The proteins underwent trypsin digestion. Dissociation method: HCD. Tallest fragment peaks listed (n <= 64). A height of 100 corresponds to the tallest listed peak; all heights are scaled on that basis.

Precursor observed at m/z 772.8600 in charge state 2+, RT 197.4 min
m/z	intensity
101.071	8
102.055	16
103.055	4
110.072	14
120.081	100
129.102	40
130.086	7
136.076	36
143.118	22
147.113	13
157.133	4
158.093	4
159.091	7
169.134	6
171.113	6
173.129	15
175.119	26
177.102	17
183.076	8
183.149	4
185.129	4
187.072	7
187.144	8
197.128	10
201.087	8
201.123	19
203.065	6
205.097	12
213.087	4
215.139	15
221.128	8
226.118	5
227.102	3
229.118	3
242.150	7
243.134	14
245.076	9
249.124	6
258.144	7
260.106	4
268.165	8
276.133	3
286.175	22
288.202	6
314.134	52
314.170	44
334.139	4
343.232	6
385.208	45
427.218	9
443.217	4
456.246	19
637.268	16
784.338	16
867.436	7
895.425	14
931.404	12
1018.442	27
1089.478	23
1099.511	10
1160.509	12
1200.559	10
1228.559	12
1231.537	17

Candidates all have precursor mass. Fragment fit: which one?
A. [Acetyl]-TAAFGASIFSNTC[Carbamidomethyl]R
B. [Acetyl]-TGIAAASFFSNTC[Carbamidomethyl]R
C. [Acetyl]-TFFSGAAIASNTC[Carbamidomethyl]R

B, that is, [Acetyl]-TGIAAASFFSNTC[Carbamidomethyl]R. For the b and y ions, the match counts are 3 for A, 12 for B and 2 for C.

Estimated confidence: secure
Fragment ions: imm F at 120.081, int GI-CO at 143.118, int IA-CO at 157.133, y1-NH3 at 158.093, int GI at 171.113, y1 at 175.119, b2-H2O at 183.076, int IA at 185.129, b2 at 201.087, int GIA at 242.150, a3 at 286.175, b3 at 314.170, b4 at 385.208, b5 at 456.246, y5 at 637.268, y6 at 784.338, y7 at 931.404, y8 at 1018.442, y9 at 1089.478, y10 at 1160.509, y11 at 1231.537